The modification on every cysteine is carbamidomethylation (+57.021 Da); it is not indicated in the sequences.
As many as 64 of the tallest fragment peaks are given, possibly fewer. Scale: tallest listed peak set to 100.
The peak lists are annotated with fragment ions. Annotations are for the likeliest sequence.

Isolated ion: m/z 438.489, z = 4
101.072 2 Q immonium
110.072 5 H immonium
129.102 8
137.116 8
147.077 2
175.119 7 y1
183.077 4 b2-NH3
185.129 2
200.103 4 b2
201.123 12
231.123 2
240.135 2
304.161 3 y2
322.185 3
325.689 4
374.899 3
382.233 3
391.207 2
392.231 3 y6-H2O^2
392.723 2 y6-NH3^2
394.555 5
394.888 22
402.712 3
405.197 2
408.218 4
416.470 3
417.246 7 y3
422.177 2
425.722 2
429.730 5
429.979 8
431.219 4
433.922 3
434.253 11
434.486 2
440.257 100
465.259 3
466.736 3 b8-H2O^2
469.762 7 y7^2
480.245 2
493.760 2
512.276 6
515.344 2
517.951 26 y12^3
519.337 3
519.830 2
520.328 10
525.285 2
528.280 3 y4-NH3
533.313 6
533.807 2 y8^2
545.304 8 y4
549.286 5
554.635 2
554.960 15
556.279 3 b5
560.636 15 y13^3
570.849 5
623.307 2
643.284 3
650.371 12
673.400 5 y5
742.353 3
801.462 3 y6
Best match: AQAREEKHQKQLER, 0.99
Modified residues: none | Theoretical neutral mass: 1749.9234 Da | Intensity explained: 26% | Measured neutral mass: 1749.927 Da

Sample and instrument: Origin (species): Homo sapiens. Enzymatic digestion was performed using trypsin. Ion dissociation was performed by HCD.